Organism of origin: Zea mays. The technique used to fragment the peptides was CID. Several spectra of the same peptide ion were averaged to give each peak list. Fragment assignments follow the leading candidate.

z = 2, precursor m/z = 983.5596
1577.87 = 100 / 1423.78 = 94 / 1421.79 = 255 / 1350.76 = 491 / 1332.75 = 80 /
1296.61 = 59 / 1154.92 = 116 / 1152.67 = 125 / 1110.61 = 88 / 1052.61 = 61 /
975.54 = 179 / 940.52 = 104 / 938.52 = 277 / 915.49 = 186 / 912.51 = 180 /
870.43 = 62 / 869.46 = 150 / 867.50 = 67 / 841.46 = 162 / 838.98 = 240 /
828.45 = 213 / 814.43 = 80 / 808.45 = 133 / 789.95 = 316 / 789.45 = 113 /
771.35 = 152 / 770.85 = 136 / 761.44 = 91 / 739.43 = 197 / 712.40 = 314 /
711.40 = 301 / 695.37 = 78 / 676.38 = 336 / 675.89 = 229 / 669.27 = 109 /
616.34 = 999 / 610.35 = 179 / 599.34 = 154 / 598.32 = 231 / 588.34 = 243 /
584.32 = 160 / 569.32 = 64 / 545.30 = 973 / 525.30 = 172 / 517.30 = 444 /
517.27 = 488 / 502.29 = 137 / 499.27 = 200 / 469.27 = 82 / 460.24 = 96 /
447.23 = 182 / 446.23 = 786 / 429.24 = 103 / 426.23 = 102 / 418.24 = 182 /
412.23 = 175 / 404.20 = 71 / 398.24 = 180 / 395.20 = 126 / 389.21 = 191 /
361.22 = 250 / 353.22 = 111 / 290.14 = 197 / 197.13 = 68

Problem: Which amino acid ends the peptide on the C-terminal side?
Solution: Lysine, written K.

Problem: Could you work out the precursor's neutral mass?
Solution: 1965.105 Da, calculated as (m/z − 1.00728) × 2.

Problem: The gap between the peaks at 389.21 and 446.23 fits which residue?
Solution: gap=57.02; residue=glycine (G); residue mass=57.02

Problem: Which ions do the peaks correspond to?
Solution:
- 290.14: b3
- 361.22: a4
- 389.21: b4
- 395.20: y3-NH3
- 412.23: y3
- 418.24: a5
- 446.23: b5
- 447.23: b5 M+1
- 517.30: y9-H2O 2+
- 525.30: y4
- 545.30: b6
- 588.34: a7
- 598.32: b7-H2O
- 616.34: b7
- 675.89: y12 2+
- 676.38: y12 2+ M+1
- 695.37: b8-H2O
- 711.40: y13 2+
- 739.43: y6
- 789.45: y15 2+
- 814.43: b9
- 838.98: y16 2+
- 867.50: y7
- 912.51: y17 2+
- 915.49: b10
- 938.52: y8
- 1152.67: y10
- 1332.75: y12-H2O
- 1350.76: y12
- 1421.79: y13
- 1423.78: b15-H2O
- 1577.87: y15

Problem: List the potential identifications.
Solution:
- AAFVGVAPTTLAQTILQHK: 0.99

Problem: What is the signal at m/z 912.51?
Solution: m/z 912.51: y17 2+, the last 17 residues (FVGVAPTTLAQTILQHK), charge 2+.

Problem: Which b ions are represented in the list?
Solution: b3, b4, b5, b6, b7, b9 and b10.

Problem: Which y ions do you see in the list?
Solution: y3, y4, y6, y7, y8, y10, y12, y13, y15, y16 and y17.

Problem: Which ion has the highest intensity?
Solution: The identity of the m/z 616.34 peak is b7: the first 7 residues (AAFVGVA), charge 1+.